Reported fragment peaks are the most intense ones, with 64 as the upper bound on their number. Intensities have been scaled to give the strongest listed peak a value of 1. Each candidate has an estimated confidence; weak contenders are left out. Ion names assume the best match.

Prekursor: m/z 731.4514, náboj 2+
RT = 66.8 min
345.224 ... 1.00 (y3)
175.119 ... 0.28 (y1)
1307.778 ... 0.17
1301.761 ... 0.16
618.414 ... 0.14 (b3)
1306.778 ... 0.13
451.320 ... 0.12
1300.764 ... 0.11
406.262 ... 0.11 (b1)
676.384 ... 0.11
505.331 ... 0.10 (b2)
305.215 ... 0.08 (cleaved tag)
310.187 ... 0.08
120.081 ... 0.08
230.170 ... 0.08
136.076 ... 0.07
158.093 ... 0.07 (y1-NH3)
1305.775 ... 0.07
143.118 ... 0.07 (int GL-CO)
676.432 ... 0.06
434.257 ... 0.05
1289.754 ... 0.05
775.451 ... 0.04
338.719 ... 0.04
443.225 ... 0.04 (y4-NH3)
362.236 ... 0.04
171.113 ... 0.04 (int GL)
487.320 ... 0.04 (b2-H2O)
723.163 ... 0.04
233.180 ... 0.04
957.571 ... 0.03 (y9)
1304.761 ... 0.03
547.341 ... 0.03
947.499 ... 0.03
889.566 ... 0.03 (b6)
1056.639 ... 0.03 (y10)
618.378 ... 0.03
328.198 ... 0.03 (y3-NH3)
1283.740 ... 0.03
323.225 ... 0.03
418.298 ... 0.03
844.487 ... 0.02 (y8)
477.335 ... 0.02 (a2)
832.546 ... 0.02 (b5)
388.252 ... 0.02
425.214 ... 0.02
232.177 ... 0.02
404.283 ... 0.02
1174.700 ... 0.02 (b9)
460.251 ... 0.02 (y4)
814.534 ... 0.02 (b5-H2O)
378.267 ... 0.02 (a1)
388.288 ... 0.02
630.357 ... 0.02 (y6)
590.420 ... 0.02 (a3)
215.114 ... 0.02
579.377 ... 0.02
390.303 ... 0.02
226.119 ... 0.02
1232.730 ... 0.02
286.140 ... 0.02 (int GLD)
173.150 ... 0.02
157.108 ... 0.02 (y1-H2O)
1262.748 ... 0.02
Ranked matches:
* (tmtpro)-TVLLTGLDGIR - 99%
Molecular formula: C59[13C]7H117N15[15N]2O19 | Monoisotopic mass: 1460.8887 Da | Precursor mass error: -0.3 ppm | Intensity explained: 54% | Bonds covered: 9 of 10 | From protein: N-myc (and STAT) interactor (Nmi, A0ABK0L347) | Observed mass: 1460.888 Da

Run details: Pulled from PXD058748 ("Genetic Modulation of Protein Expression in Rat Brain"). The biological source of the sample is Rattus norvegicus. Sample details: material: whole brain. Proteolytic enzyme: trypsin. The spectra come from Orbitrap Fusion, and fragmentation was by HCD.